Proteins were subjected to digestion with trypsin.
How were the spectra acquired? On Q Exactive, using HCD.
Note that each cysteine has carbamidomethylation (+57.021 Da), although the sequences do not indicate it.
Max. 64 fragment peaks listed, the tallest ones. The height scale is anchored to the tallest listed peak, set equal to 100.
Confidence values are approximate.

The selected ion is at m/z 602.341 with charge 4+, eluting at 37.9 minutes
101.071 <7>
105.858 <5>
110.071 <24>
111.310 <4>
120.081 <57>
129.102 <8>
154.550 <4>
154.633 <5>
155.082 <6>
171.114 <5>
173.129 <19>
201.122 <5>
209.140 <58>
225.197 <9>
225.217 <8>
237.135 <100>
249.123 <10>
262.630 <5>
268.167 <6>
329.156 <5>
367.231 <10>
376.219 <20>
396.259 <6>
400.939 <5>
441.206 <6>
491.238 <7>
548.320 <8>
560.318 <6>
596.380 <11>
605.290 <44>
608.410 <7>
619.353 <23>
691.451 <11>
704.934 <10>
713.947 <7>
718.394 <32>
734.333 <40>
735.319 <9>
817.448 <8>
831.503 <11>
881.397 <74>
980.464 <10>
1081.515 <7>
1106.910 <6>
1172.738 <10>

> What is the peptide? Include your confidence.
HVPTLAVLKPGIVTVFENDGTAK [confident, 99%]

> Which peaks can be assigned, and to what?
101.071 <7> unknown
105.858 <5> unknown
110.071 <24> H immonium
111.310 <4> unknown
120.081 <57> F immonium
129.102 <8> y1-H2O
154.550 <4> unknown
154.633 <5> unknown
155.082 <6> PG internal
171.114 <5> AV internal
173.129 <19> unknown
201.122 <5> y2-NH3
209.140 <58> a2
225.197 <9> unknown
225.217 <8> unknown
237.135 <100> b2
249.123 <10> unknown
262.630 <5> unknown
268.167 <6> PGI internal
329.156 <5> unknown
367.231 <10> PGIV internal
376.219 <20> y4
396.259 <6> LKPG internal
400.939 <5> unknown
441.206 <6> y8²⁺
491.238 <7> y5
548.320 <8> b5
560.318 <6> unknown
596.380 <11> unknown
605.290 <44> y6
608.410 <7> unknown
619.353 <23> b6
691.451 <11> unknown
704.934 <10> b14-H2O²⁺
713.947 <7> b14²⁺
718.394 <32> unknown
734.333 <40> y7
735.319 <9> unknown
817.448 <8> unknown
831.503 <11> b8
881.397 <74> y8
980.464 <10> y9
1081.515 <7> y10
1106.910 <6> unknown
1172.738 <10> unknown